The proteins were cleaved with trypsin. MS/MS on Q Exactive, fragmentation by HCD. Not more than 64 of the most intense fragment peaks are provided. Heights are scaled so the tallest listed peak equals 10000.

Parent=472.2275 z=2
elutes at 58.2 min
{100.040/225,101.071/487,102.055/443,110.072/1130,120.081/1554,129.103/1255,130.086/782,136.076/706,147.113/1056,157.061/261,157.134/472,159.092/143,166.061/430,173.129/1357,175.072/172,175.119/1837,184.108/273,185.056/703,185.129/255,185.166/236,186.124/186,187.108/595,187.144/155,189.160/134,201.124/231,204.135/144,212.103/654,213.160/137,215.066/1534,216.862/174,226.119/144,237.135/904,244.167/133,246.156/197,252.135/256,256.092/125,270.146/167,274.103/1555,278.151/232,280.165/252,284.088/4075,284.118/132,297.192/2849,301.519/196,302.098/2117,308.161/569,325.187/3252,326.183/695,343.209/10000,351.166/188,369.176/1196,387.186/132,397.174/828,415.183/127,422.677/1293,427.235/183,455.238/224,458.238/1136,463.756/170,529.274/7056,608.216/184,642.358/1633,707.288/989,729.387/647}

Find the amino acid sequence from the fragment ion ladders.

From precursor m/z 472.2275 and charge 2+, the neutral mass comes to 942.440 Da.

Take water plus a proton (19.018) as the start and read the y series from the C-terminus:
y1 175.119: +156.101 = R
y2 246.156: +71.037 = A
y3 343.209: +97.053 = P
y4 458.238: +115.029 = D
y5 529.274: +71.036 = A
y6 642.358: +113.084 = L/I
y7 729.387: +87.029 = S
Remaining mass between the last y ion and MH+: 214.06 = residues not identified by this step

From a start of one proton (1.007), the b ions read from the N-terminal end:
b1 100.040: +99.033 = G with the terminal +42.01
b2 215.066: +115.026 = D
b3 302.098: +87.032 = S
b4 415.183: +113.085 = L/I

The peptide assignment is (ac)-GDSIADPAR, for which the calculated mass is 942.441 Da. The mass differences alone cannot distinguish L from I.

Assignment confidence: near certain, 99%
Annotated peaks:
100.04 → b1
157.13 → int IA-CO
173.13 → int SI-CO
175.12 → y1
185.13 → int IA
201.12 → int SI
215.07 → b2
246.16 → y2
274.10 → a3
284.09 → b3-H2O
302.10 → b3
326.18 → y3-NH3
343.21 → y3
387.19 → a4
397.17 → b4-H2O
415.18 → b4
458.24 → y4
529.27 → y5
642.36 → y6
729.39 → y7